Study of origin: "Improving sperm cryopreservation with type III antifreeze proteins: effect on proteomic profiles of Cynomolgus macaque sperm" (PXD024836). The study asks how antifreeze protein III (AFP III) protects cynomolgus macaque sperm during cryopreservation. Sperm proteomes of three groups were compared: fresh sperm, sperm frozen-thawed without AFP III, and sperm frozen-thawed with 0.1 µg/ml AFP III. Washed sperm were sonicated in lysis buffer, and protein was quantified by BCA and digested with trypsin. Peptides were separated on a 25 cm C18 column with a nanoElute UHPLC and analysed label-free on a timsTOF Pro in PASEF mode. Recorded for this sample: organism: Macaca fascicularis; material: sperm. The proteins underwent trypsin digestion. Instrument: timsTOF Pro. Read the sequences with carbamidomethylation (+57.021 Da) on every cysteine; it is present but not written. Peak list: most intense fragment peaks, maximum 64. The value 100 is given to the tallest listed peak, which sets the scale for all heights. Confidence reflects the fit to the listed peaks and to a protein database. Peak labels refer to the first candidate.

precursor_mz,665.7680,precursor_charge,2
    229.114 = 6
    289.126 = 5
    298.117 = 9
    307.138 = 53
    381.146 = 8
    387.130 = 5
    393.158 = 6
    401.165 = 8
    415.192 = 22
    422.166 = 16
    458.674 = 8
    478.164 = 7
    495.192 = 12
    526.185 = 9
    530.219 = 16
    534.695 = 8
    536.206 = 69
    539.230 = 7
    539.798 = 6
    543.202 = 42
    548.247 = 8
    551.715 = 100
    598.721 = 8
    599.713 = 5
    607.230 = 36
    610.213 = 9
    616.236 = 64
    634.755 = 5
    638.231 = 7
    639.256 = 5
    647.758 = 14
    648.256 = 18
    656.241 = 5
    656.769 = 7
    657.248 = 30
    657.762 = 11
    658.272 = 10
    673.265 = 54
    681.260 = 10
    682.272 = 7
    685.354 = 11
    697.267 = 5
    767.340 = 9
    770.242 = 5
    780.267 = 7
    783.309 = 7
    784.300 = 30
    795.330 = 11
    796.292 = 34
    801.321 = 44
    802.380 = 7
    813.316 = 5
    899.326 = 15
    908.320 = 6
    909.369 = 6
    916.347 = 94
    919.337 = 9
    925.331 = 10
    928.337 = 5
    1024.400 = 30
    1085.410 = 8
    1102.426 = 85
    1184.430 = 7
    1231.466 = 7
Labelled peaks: y_2 +CK 307.138, y_3 +D 422.166, y_4 +N 536.206, y_5 +H 673.265, y_6 +Q 801.321, y_6++ 401.165, y_7 +D 916.347, y_7++ 458.674, y_8 +W 1102.426, y_8++ 551.715, y_9 +E 1231.466, y_9++ 616.236, b_2 +VE 229.114, b_3 +W 415.192, b_4 +D 530.219, b_5 +Q 658.272, b_6 +H 795.330, b_7 +N 909.369, b_8 +D 1024.400, b_9 +C 1184.430, y_5-NH3 656.241, y_6-H2O 783.309, y_6-NH3 784.300, y_7-NH3 899.326, y_8-NH3++ 543.202, y_9-H2O++ 607.230, a_6 767.340, prec-H2O++ 656.769, int(DQH) 381.146, int(DQHN) 495.192
Ranking:
#1 VEWDQHNDCK	very strong
Mods: only the fixed ones
Molecular formula: C55H79N17O20S
Calculated monoisotopic mass: 1329.5408 Da
Error: -14.5 ppm
Matched intensity: 74%
Cleavages seen: 9 of 9
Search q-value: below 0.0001
Order not shown by the fragments: none